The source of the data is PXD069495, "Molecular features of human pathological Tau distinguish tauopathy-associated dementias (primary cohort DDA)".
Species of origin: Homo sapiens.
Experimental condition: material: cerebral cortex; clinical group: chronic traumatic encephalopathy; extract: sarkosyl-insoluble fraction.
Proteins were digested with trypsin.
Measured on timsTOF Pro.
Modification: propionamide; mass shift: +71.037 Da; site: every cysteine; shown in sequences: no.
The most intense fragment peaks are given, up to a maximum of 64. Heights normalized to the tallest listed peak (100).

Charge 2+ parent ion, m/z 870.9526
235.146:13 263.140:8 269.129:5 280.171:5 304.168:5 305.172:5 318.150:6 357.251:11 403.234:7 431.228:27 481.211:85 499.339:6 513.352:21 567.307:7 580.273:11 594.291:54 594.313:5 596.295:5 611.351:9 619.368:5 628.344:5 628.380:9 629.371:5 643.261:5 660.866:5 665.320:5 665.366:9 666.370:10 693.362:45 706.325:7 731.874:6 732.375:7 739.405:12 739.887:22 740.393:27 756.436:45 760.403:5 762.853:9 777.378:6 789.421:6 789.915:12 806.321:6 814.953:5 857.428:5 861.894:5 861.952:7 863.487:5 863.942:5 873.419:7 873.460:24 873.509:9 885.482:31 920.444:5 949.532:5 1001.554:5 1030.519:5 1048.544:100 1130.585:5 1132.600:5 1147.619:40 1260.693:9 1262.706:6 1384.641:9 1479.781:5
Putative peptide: YVW[Dioxidation]LVYEQDRPLK (prob. 0.90)
PTMs: dioxidation on W3; Molecular formula: C82H121N19O23; Precursor error: +1.4 ppm; Intensity explained: 70%; Backbone bonds with an ion: 10 of 12; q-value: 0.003; Protein match: Phosphatidylethanolamine-binding protein 1 (PEBP1, P30086); Protein positions: 120-132; Neutral mass: 1739.891 Da; Order not fixed by the main ion series: P11-K13
Fragment matches:
y3 357.251
y4 513.352
y5 628.380
y6 756.436
y7 885.482
y8 1048.544
y9 1147.619
y10 1260.693
y11(2+) 739.887
y12(2+) 789.421
b2 263.140
b3 481.211
b4 594.291
b5 693.362
b10 1384.641
y5-17 611.351
y6-17 739.405
y9-17 1130.585
a2 235.146
a5 665.366
precursor-18(2+) 861.952
internal VW[Dioxidation]L 431.228
y11(2+) iso1 740.393